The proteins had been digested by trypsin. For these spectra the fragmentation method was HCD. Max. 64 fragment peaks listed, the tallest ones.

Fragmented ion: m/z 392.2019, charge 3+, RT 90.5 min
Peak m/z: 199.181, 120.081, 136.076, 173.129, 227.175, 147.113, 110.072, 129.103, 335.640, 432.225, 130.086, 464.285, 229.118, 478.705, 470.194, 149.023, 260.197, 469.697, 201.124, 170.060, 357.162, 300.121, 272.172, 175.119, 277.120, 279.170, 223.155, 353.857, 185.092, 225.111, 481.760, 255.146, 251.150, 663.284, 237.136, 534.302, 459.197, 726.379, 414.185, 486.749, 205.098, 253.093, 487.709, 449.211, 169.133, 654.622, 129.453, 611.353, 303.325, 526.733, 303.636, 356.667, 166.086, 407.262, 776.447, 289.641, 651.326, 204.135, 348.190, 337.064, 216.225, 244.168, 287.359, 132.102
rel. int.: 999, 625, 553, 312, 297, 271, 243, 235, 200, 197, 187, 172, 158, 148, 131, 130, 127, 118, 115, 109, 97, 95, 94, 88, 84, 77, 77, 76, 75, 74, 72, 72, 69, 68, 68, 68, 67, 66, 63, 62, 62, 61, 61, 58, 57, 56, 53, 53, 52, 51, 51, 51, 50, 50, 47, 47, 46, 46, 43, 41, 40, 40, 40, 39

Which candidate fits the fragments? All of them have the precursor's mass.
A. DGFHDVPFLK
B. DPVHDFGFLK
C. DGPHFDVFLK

The answer is B. Counting the matched b and y ions gives 4 for A, 11 for B and 4 for C.

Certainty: 0.99
Peak labels: 147.113 (y1); 260.197 (y2); 407.262 (y3); 204.135 (y3^2); 464.285 (y4); 611.353 (y5); 726.379 (y6); 432.225 (y7^2); 481.760 (y8^2); 353.857 (y9^3); 449.211 (b4); 225.111 (b4^2); 129.103 (y1-H2O); 130.086 (y1-NH3); 185.092 (a2); 110.072 (immonium H); 120.081 (immonium F)